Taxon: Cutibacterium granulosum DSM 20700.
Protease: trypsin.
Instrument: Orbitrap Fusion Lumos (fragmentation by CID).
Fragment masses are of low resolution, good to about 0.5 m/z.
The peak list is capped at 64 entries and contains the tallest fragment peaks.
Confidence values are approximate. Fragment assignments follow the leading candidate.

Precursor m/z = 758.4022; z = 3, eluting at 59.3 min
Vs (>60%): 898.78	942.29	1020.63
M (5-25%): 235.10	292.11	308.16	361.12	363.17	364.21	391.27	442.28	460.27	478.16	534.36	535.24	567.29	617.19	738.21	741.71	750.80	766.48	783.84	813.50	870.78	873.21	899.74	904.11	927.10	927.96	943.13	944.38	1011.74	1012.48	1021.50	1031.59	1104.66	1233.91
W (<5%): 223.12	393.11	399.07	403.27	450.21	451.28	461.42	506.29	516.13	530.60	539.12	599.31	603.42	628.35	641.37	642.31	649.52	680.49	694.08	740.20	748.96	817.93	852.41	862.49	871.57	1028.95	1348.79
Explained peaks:
  235.10 b2
  292.11 b3
  363.17 a4
  391.27 b4
  460.27 b5-H2O
  461.42 b5-H2O iso1
  478.16 b5
  750.80 y14 2+
  898.78 y17 2+
  942.29 y18 2+
  944.38 b10
  1031.59 y9
Peptide matches:
* SFGVSPQAVAQGLQNLHLGGHR (confidence 90%)
Modifications: none; Molecular formula: C99H157N33O29; Calculated monoisotopic mass: 2272.1825 Da; Error: +1.0 ppm; Explained intensity: 42%; Backbone bonds with an ion: 7 of 21; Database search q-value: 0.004; Order not fixed by the main ion series: S1-F2, P6-A8, V9-A10, Q11-L13, Q14-R22